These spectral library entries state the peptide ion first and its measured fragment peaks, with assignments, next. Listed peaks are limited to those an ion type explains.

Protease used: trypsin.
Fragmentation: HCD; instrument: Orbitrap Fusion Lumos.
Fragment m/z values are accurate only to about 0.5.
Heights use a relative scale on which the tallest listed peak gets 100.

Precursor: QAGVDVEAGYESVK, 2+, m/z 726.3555
172.11|28 = a2
182.07|12 = b2-H2O
183.04|14 = b2-NH3
200.11|35 = b2
239.06|9 = b3-H2O
246.16|9 = y2
257.15|18 = b3
328.14|9 = a4
333.24|27 = y3
338.24|14 = b4-H2O
339.15|29 = b4-NH3
444.29|7 = y4-H2O
453.25|30 = b5-H2O
454.21|47 = b5-NH3
455.20|10 = b5-NH3 M+1
462.28|26 = y4
553.28|8 = b6-NH3
589.31|7 = y11-H2O(2+)
625.43|14 = y5
681.35|9 = b7-H2O
682.39|48 = y6
683.36|17 = y6 M+1
717.59|87 = precursor-H2O(2+)
752.33|9 = b8-H2O
753.42|66 = y7
754.45|28 = y7 M+1
809.47|13 = b9-H2O
882.51|88 = y8
883.47|31 = y8 M+1
972.48|13 = b10-H2O
981.51|58 = y9
982.52|24 = y9 M+1
1078.58|9 = y10-H2O
1096.57|100 = y10
1097.55|53 = y10 M+1
1101.46|10 = b11-H2O
1188.58|15 = b12-H2O
1195.67|7 = y11
1252.68|64 = y12
1253.62|34 = y12 M+1
1323.69|12 = y13
1324.69|8 = y13 M+1
How sure: 99%

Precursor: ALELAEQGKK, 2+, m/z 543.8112
157.09|62 = a2
185.13|49 = b2
275.25|2 = y2
296.19|4 = b3-H2O
314.18|36 = b3
332.29|14 = y3
399.29|3 = a4
427.31|7 = b4
442.99|52 = y8-H2O(2+)
451.99|28 = y8(2+)
460.33|12 = y4
461.31|5 = y4 M+1
498.38|3 = b5
508.53|23 = y9(2+)
535.00|8 = precursor-H2O(2+)
571.42|5 = y5-H2O
589.43|20 = y5
590.39|5 = y5 M+1
627.44|4 = b6
642.36|3 = y6-H2O
643.42|3 = y6-NH3
660.46|64 = y6
661.43|25 = y6 M+1
756.44|6 = y7-NH3
773.53|72 = y7
774.50|29 = y7 M+1
884.53|16 = y8-H2O
902.59|100 = y8
903.55|53 = y8 M+1
1015.56|3 = y9
How sure: 99%

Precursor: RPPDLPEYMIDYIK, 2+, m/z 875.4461
260.23|19 = y2
423.27|24 = y3
449.25|9 = b4-NH3
466.18|30 = b4
484.91|30 = b8(2+)
538.23|27 = y4
579.46|9 = b5
606.83|9 = b10(2+)
655.34|7 = b11-H2O(2+)
664.49|25 = b11(2+)
745.95|11 = b12(2+)
749.28|13 = y12(2+)
782.59|12 = y6
805.45|17 = b7
806.37|11 = b7 M+1
968.56|39 = b8
969.56|26 = b8 M+1
1099.61|33 = b9
1100.52|18 = b9 M+1
1171.67|8 = y9
1184.60|9 = a10
1212.65|9 = b10
1327.72|100 = b11
1328.75|65 = b11 M+1
1490.66|35 = b12
How sure: 99%

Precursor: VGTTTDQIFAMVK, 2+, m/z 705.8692
157.03|26 = b2
240.14|12 = b3-H2O
246.19|27 = y2
258.18|19 = b3
341.17|26 = b4-H2O
377.21|40 = y3
442.24|20 = b5-H2O
448.32|47 = y4
460.26|17 = b5
575.30|16 = b6
577.33|13 = y5-H2O or y10(2+)
595.38|85 = y5
596.57|27 = y5 M+1
685.36|12 = b7-H2O
697.19|24 = precursor-H2O(2+)
708.44|31 = y6
709.41|15 = y6 M+1
819.43|19 = y7-NH3
836.50|57 = y7
837.35|21 = y7 M+1
951.53|71 = y8
952.56|43 = y8 M+1
1052.57|100 = y9
1053.51|56 = y9 M+1
1153.62|47 = y10
1154.74|32 = y10 M+1
1311.70|39 = y12
1312.78|22 = y12 M+1
How sure: 99%

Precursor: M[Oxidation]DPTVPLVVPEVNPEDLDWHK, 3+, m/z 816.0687
263.09|22 = b2
284.20|12 = y2
443.17|29 = b4-H2O
470.29|14 = y3
520.33|29 = y8(2+)
542.35|38 = b5-H2O
543.20|11 = b5-H2O M+1
560.21|36 = b5
561.33|11 = b5 M+1
585.51|11 = y4
740.19|55 = y12(2+)
770.37|25 = b7
771.38|12 = b7 M+1
789.50|17 = y13(2+)
869.54|18 = b8
870.43|13 = b8 M+1
968.54|14 = b9
1039.59|77 = y8
1040.53|30 = y8 M+1
1153.64|33 = y9
1252.57|13 = y10
1478.73|100 = y12
1479.74|86 = y12 M+1
1577.78|17 = y13
How sure: 99%